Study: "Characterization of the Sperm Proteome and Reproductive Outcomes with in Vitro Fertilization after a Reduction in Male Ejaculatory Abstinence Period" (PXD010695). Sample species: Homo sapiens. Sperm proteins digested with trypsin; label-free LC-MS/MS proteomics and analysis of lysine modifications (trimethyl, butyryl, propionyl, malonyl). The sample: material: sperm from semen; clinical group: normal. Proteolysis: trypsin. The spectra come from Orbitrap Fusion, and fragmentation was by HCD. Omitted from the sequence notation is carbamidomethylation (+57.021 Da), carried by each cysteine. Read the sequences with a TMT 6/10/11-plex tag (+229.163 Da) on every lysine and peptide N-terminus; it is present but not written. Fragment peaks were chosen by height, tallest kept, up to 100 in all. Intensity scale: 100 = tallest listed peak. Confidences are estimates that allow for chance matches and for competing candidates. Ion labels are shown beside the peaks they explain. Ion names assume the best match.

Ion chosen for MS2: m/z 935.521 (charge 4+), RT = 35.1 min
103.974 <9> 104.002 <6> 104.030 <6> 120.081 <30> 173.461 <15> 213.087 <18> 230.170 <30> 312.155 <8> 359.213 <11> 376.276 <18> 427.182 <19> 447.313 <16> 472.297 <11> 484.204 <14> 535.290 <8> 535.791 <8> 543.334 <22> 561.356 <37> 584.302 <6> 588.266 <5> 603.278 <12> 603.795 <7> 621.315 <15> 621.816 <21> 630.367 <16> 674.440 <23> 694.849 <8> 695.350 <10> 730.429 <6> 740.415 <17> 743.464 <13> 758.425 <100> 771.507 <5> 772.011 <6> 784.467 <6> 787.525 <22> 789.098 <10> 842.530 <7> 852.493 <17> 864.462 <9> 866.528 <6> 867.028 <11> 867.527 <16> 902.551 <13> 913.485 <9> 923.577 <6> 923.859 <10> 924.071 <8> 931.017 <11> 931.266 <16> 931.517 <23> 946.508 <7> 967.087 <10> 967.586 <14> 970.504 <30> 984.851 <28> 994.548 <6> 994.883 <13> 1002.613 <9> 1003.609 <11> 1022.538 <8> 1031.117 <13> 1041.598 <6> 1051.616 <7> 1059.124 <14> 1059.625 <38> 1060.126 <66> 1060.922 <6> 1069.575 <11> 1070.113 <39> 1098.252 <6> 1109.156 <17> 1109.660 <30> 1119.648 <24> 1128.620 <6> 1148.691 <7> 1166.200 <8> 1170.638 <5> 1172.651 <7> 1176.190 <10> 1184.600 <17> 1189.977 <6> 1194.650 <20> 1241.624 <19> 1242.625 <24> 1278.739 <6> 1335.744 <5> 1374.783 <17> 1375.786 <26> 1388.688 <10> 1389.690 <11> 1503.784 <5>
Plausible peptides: unknown